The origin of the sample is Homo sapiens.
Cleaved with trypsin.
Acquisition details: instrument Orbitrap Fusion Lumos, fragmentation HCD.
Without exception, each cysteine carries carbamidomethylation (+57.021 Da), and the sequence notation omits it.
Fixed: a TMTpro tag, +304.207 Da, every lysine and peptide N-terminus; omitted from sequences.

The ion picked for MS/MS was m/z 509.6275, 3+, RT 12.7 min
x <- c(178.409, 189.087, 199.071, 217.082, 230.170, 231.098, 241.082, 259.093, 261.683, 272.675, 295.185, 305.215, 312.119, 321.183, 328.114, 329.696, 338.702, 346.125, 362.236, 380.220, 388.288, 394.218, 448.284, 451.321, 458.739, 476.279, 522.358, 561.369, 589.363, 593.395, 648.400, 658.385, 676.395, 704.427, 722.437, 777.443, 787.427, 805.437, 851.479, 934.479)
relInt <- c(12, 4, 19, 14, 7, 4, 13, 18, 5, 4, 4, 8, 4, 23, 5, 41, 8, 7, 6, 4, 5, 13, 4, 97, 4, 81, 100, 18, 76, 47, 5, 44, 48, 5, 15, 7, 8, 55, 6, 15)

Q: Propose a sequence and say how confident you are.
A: GNLSEEAAK
How sure: firm
Lower-ranked matches: n/a

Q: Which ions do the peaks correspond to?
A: 189.087 (SE-CO internal), 199.071 (SE-H2O internal), 217.082 (SE internal), 231.098 (EE-CO internal), 241.082 (EE-H2O internal), 259.093 (EE internal), 261.683 (y2(2+)), 305.215 (whole tag), 328.114 (SEE-H2O internal), 346.125 (SEE internal), 362.236 (b1), 448.284 (a2), 451.321 (y1), 476.279 (b2), 522.358 (y2), 561.369 (a3), 589.363 (b3), 593.395 (y3), 648.400 (a4), 658.385 (b4-H2O), 676.395 (b4), 704.427 (y4-H2O), 722.437 (y4), 777.443 (a5), 787.427 (b5-H2O), 805.437 (b5), 851.479 (y5), 934.479 (b6)

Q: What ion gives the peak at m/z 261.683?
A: m/z 261.683 = y2(2+); the last 2 residues (AK), charge 2+.

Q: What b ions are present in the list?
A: b1, b2, b3, b4, b5 and b6.